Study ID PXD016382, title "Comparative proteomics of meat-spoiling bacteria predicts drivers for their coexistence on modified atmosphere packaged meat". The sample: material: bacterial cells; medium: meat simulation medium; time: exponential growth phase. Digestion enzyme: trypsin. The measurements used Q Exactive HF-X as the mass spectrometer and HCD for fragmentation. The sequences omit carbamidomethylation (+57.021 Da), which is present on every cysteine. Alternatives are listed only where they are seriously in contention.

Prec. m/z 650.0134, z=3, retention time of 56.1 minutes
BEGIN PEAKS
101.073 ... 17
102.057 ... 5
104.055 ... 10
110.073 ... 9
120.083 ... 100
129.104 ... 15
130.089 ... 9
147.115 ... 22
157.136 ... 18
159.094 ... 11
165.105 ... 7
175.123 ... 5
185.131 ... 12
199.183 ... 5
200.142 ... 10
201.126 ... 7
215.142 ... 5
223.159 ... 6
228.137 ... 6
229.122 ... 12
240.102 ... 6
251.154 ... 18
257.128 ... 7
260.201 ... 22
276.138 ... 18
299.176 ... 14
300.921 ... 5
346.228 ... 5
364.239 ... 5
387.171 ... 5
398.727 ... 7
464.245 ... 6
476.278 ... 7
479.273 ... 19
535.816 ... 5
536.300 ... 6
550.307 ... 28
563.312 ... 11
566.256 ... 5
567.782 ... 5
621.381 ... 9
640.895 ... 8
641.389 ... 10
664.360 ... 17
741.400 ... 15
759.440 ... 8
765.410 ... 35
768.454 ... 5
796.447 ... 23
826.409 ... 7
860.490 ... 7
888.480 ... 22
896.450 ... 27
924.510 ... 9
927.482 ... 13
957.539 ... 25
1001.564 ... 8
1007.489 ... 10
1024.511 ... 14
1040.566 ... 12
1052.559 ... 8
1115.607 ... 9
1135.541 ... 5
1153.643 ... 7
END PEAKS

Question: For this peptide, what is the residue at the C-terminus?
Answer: K, that is, lysine.

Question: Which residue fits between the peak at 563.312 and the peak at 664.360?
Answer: The distance between the peaks is 101.048, which fits the residue mass of threonine (T), 101.048.

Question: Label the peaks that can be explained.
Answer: 147.115 (y1 +K), 260.201 (y2 +L), 476.278 (y4 +SE), 563.312 (y5 +S), 664.360 (y6 +T), 765.410 (y7 +T), 896.450 (y8 +M), 1024.511 (y9 +Q), 251.154 (b2 +HL), 364.239 (b3 +L), 550.307 (b5 +GE), 796.447 (b7 +VF), 398.727 (b7²⁺), 924.510 (b8 +Q), 1052.559 (b9 +Q), 129.104 (y1-H2O), 130.089 (y1-NH3), 1007.489 (y9-NH3), 1135.541 (y10-NH3), 567.782 (y10-H2O²⁺), 346.228 (b3-H2O), 223.159 (a2), 768.454 (a7), 201.126 (EV-CO internal), 229.122 (EV internal), 257.128 (QQ internal), 276.138 (FQ internal), 101.073 (Imm-Q), 102.057 (Imm-E), 104.055 (Imm-M), 110.073 (Imm-H), 120.083 (Imm-F)

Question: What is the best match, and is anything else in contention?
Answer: {"HLLGEVFQQMTTSSELK": "strong, 90%"}

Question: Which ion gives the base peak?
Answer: mz=120.083; ion=Imm-F; description=the immonium ion of phenylalanine